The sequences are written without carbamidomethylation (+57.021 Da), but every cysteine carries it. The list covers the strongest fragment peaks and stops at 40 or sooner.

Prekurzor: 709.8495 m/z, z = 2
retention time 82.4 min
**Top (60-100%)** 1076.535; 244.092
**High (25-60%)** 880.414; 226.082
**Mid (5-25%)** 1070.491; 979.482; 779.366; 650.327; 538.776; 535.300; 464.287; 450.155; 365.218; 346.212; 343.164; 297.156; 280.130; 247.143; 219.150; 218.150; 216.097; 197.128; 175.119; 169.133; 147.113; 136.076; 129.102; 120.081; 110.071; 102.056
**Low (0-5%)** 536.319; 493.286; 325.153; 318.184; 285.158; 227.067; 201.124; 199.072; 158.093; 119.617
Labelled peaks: 175.119 -> y1 +R; 535.300 -> y4 +NFV; 650.327 -> y5 +D; 779.366 -> y6 +E; 880.414 -> y7 +T; 979.482 -> y8 +V; 1076.535 -> y9 +P; 538.776 -> y9(2+); 244.092 -> b2 +EN; 343.164 -> b3 +V; 158.093 -> y1-NH3; 226.082 -> b2-H2O; 227.067 -> b2-NH3; 325.153 -> b3-H2O; 102.056 -> a1; 216.097 -> a2; 169.133 -> VP-CO internal; 197.128 -> VP internal; 201.124 -> VT internal; 219.150 -> FV-CO internal; 247.143 -> FV internal; 120.081 -> imm. F
Call: ENVPVTEDNFVR
Confidence: 99%
Modifications: none; Chemical formula: C61H95N17O22; Theoretical neutral mass: 1417.6838 Da; Matched intensity: 71%; Cleavages seen: 8 of 11; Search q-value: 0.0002; Protein's organism: Mus musculus

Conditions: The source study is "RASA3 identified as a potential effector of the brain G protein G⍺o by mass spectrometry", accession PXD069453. Sample species: Mus musculus. The study asks whether activated Gαo directly binds effector proteins in the brain. Gαo complexes were immunopurified from mouse brain lysates pretreated with GDP or GTPγS, with control IgG immunoprecipitations as negative controls, in triplicate, and analysed by LC-MS/MS to find proteins enriched with active Gαo. The sample: material: whole brain lysate immunoprecipitate; treatment: anti-Gαo IP, GTPγS; dose: 100 µM nucleotide; extract: gel plug in-gel tryptic digest. Digestion enzyme: trypsin. Tandem mass spectra were obtained on Q Exactive Plus by means of HCD fragmentation.